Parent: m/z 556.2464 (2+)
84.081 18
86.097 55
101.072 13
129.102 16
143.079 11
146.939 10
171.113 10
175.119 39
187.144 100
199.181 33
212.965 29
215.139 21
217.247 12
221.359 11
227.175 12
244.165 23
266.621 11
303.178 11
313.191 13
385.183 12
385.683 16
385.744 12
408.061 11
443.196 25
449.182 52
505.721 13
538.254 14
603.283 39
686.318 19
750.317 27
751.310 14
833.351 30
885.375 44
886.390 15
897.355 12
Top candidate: TLM[Oxidation]M[Oxidation]DANQR
Confidence: 99%
Molecular formula: C42H74N14O17S2
Theoretical neutral mass: 1110.4798 Da
Intensity explained: 50%
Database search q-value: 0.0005
Measured neutral mass: 1110.478 Da
Explained peaks:
84.081 18 none
86.097 55 imm L/I
101.072 13 imm Q
129.102 16 none
143.079 11 none
146.939 10 none
171.113 10 none
175.119 39 y1
187.144 100 a2
199.181 33 none
212.965 29 none
215.139 21 b2
217.247 12 none
221.359 11 none
227.175 12 none
244.165 23 none
266.621 11 none
303.178 11 y2
313.191 13 none
385.183 12 none
385.683 16 none
385.744 12 none
408.061 11 none
443.196 25 none
449.182 52 y7++
505.721 13 y8++
538.254 14 none
603.283 39 y5
686.318 19 y6-CH4SO
750.317 27 y6
751.310 14 none
833.351 30 none
885.375 44 none
886.390 15 none
897.355 12 y7

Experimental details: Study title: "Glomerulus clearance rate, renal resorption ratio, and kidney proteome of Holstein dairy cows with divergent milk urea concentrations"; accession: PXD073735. Taxon: Bos taurus. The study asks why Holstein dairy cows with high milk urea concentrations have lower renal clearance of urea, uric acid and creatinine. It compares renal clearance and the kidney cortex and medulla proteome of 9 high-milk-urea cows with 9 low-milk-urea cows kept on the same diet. Sample details: strain: German Holstein; material: kidney cortex and medulla; medium: total mixed ration, 15% crude protein. Peptides were produced with trypsin as the protease. Measured on Q Exactive HF.